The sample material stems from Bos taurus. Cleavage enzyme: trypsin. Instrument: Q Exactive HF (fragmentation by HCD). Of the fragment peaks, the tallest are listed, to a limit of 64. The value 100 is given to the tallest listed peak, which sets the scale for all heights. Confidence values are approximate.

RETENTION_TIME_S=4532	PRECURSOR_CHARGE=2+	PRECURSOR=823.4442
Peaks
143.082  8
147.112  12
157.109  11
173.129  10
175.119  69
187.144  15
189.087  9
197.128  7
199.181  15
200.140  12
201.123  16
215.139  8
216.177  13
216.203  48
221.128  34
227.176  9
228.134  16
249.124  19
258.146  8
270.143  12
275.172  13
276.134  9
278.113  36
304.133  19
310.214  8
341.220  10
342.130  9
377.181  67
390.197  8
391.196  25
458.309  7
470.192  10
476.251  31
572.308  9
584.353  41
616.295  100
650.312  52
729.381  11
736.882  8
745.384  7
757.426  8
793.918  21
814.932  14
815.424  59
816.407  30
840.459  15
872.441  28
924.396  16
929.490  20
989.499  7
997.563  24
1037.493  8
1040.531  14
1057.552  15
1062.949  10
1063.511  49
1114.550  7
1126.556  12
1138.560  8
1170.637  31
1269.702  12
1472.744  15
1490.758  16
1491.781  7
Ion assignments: 147.112 y1; 275.172 y2; 390.197 y3; 616.295 y5; 729.381 y6; 816.407 y7; 929.490 y8; 1057.552 y9; 1170.637 y10; 1269.702 y11; 249.124 b2; 377.181 b3; 476.251 b4; 258.146 y2-NH3; 1040.531 y9-NH3; 572.308 b5-NH3; 221.128 a2; 814.932 parent-NH3 2+; 341.220 internal-QVI; 342.130 internal-PED
Plausible peptides:
1) TFQVIQLSLPEDQK 99%
Mods: none; Elemental formula: C74H120N18O24; Calculated mass: 1644.8723 Da; Mass error: +0.9 ppm; Matched intensity: 36%; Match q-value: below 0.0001; From protein: Follistatin-related protein 5 (FSTL5, G3N1L7); Residues: 241-254; Taxon: Bos taurus; Order not shown by the fragments: T1-F2, P10-E11